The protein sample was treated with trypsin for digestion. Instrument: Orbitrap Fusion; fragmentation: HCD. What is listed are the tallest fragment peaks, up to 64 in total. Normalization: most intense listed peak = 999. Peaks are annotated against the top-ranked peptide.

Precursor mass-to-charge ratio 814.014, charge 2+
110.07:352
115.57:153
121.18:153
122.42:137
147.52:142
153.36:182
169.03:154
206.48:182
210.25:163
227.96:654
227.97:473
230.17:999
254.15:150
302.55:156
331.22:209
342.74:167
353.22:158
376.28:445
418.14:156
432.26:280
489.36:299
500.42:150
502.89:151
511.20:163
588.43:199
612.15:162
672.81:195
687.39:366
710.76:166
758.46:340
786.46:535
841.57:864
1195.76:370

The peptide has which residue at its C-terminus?
Lysine, symbol K.

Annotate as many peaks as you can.
whole tag at 230.17, internal GVP at 254.15, b1 at 331.22, internal VPGV at 353.22, y1 at 376.28, b2 at 432.26, y2 at 489.36, y3 at 588.43, b5 at 687.39, a6 at 758.46, b6 at 786.46, y6 at 841.57, y10 at 1195.76

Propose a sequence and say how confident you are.
(+229.16)-TTPTGVPGVVLK(+229.16)
Match confidence: 0.99

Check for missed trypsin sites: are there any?
None were missed.

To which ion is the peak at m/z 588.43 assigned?
The ion at m/z 588.43 is y3, corresponding to the last 3 residues (VLK), charge 1+.

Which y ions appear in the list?
y1, y2, y3, y6 and y10.